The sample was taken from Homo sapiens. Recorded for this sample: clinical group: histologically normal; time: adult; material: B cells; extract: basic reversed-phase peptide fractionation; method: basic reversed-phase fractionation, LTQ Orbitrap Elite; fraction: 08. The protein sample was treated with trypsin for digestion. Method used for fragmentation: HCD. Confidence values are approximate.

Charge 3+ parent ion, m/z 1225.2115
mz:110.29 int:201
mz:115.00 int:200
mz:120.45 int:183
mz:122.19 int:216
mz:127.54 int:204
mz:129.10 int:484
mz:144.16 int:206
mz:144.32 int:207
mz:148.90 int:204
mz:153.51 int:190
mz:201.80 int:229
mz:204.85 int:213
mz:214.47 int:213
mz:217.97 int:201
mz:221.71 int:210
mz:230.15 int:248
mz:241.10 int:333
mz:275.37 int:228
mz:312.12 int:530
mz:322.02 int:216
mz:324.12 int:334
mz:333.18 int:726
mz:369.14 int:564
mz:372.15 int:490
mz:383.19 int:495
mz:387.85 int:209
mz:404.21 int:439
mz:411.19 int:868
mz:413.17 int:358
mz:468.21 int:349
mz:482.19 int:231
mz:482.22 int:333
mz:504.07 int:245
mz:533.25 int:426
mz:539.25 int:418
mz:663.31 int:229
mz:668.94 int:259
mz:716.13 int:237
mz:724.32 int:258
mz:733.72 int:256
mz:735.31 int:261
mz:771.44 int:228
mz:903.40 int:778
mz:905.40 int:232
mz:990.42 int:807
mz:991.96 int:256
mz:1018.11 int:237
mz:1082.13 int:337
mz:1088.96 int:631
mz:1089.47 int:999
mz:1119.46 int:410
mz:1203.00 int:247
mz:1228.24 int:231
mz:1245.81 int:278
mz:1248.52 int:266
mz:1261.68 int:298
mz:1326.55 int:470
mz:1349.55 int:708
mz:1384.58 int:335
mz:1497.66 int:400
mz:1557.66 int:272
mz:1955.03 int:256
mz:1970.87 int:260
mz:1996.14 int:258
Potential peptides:
1. QAEVANQETKEDLPAENGETK(ac)TEESPASDEAGEK: tentative, 55%
2. QAEVANQETK(ac)EDLPAENGETKTEESPASDEAGEK: doubtful, 35%
Localization is not certain.
Protein match: Non-histone chromosomal protein HMG-14 (HMGN1, P05114); Location: 62-95; Organism: Homo sapiens
Marked peaks, taking the likeliest candidate:
y(3): 333.18
y(4): 404.21
y(5): 533.25
y(7): 735.31
y(9): 903.40
y(10): 990.42
y(11): 1119.46
y(12): 1248.52
y(13): 1349.55
y(1)-H2O: 129.10
b(3)-NH3: 312.12
b(4)-NH3: 411.19
b(5)-NH3: 482.22
b(7)-NH3: 724.32
b(12)-NH3: 1326.55
b(12)-H2O²⁺: 663.31